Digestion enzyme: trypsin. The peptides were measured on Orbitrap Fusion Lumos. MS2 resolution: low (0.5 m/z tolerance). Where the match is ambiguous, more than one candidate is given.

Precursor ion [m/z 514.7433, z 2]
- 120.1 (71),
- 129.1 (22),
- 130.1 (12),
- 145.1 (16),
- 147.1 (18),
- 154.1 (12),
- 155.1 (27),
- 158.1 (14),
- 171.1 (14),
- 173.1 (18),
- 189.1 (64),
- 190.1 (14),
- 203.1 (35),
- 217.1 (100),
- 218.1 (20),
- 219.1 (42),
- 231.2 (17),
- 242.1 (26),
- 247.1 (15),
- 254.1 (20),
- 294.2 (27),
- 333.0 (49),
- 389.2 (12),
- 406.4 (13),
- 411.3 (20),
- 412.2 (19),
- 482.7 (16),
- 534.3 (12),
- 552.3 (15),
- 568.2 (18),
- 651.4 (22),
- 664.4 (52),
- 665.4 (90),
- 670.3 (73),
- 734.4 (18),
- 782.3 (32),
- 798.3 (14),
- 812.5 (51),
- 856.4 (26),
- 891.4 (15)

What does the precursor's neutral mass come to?
(m/z − 1.00728) × 2 = 1027.472 Da.

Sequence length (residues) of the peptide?
The peptide has 8 residues.

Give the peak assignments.
147.1	y1 +K
294.2	y2 +F
552.3	y4 +EE
651.4	y5 +V
798.3	y6 +M(+15.99)
231.2	b2 +MV
129.1	y1-H2O
534.3	y4-H2O
203.1	a2
120.1	immonium F

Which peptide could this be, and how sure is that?
MVM(+15.99)VEEFK
Conf.: 95%
Not ruled out: n/a

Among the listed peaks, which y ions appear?
y1, y2, y4, y5 and y6.

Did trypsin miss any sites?
None present.

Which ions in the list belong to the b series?
b2.